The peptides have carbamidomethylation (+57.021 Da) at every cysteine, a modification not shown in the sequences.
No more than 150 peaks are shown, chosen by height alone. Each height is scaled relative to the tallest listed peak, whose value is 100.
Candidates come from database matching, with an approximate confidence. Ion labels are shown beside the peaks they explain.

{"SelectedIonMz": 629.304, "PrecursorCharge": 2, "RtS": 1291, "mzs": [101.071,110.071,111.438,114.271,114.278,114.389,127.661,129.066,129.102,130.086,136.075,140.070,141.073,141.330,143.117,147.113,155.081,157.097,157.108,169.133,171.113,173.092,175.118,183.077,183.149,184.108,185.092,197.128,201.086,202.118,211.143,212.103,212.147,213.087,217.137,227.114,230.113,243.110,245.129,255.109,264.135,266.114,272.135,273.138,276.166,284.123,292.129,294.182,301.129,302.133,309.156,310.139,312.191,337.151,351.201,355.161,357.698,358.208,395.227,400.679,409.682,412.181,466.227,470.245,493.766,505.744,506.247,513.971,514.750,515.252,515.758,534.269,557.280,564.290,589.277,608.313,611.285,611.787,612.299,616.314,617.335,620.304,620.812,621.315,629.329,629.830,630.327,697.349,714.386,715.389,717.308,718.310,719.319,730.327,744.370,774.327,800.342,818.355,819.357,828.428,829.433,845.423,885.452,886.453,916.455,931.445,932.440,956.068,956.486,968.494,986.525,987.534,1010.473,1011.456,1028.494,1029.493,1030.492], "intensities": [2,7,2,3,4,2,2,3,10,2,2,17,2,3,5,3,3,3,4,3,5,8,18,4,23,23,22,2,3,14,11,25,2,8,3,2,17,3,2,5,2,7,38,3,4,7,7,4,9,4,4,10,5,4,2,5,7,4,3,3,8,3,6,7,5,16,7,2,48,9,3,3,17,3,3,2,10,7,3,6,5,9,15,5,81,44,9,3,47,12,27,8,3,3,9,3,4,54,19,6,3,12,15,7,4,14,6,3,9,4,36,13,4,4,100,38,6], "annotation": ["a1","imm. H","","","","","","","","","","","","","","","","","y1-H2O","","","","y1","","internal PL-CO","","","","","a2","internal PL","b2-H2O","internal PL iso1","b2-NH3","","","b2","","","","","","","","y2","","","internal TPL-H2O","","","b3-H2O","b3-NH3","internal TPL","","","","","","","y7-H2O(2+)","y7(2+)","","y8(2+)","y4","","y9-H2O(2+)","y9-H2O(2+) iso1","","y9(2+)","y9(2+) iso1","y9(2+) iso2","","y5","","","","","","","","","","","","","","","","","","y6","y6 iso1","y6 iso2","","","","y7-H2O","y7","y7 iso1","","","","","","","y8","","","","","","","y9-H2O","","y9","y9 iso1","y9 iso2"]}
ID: QTPLTCSGHTR
Conf.: almost certain
Other contenders: none found
Mods: only the fixed ones; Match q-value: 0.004; From protein: Serine-threonine kinase receptor-associated protein (STRAP, Q9Y3F4); Residues: 5-15; Taxon: Homo sapiens; Precursor neutral mass: 1256.593 Da; Order not shown by the fragments: Q1-T2, G8-H9

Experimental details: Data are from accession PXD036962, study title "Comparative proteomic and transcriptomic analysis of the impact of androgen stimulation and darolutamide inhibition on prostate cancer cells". Sample from Homo sapiens. Sample details: strain: VCaP; material: prostate cancer cell line. Protease used: trypsin. The instrument in this experiment was Q Exactive Plus; ions were fragmented by HCD.